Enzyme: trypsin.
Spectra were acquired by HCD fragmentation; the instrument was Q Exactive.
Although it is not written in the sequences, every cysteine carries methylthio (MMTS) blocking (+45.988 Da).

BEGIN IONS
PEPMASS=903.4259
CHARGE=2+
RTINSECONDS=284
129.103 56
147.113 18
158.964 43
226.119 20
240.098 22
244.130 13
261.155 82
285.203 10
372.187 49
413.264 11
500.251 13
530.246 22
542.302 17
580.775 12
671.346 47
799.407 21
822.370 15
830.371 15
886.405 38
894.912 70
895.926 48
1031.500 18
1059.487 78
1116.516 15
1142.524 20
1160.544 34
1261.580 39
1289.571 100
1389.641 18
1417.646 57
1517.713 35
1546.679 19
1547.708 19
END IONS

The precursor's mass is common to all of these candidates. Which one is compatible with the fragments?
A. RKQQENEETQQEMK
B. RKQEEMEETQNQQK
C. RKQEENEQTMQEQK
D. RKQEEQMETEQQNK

D fits best. Matched b and y ions: 4 for A, 7 for B, 6 for C and 14 for D.

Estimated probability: 99%
Fragment annotation: y1 +K at 147.11 | y2 +N at 261.16 | b2 +RK at 285.20 | b3 +Q at 413.26 | b4 +E at 542.30 | b5 +E at 671.35 | b6 +Q at 799.41 | b8 +ME at 1059.49 | b8²⁺ at 530.25 | b9 +T at 1160.54 | b9²⁺ at 580.78 | b10 +E at 1289.57 | b11 +Q at 1417.65 | b13²⁺ +QN at 830.37 | y1-H2O at 129.10 | y2-NH3 at 244.13 | y3-NH3 at 372.19 | y4-NH3 at 500.25 | b9-H2O at 1142.52 | a8 at 1031.50 | a10 at 1261.58 | a11 at 1389.64 | p-NH3²⁺ at 894.91